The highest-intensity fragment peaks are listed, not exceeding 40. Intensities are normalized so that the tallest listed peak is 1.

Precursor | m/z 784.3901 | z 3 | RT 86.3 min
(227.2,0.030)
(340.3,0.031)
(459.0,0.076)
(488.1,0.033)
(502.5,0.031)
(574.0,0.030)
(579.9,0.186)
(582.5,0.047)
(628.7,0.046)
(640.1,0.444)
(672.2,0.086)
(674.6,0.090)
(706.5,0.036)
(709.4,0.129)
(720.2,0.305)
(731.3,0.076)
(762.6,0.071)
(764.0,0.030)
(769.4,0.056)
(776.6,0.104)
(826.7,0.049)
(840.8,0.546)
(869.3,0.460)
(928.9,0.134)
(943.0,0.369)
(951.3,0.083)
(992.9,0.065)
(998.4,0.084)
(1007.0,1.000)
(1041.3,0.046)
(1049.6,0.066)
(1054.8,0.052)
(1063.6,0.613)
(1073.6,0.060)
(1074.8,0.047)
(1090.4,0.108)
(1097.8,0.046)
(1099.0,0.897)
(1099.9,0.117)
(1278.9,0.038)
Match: [+229.1629]-K[+229.1629]EAESC[+57.0215]DC[+57.0215]LQGFQIAH
Probability: 99%
Precursor mass error: +1.4 ppm
Intensity explained: 51%
Order not fixed by the main ion series: K1-E4, F12-Q13
Labelled peaks:
227.2 → y2
340.3 → y3
672.2 → y6
1073.6 → y9
674.6 → y11^2
459.0 → b4^2
502.5 → b5^2
582.5 → b6^2
1278.9 → b7
640.1 → b7^2
720.2 → b8^2
776.6 → b9^2
840.8 → b10^2
869.3 → b11^2
1099.0 → b15^2
709.4 → y12-18^2
769.4 → b3-18
1074.8 → y9 M+1

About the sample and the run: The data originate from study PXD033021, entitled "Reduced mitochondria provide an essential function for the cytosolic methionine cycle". The sample analysed here came from Paratrimastix pyriformis. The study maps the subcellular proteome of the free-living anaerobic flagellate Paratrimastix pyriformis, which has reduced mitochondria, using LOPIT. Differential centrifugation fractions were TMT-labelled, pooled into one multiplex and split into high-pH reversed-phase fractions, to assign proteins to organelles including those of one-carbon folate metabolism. The sample: material: cells; tmt channels: differential centrifugation subcellular fractions (LOPIT). Proteins were cut into peptides with trypsin. Fragmentation by CID; spectra measured on Orbitrap Fusion. Low-resolution MS/MS; allow 0.5 m/z on fragment masses.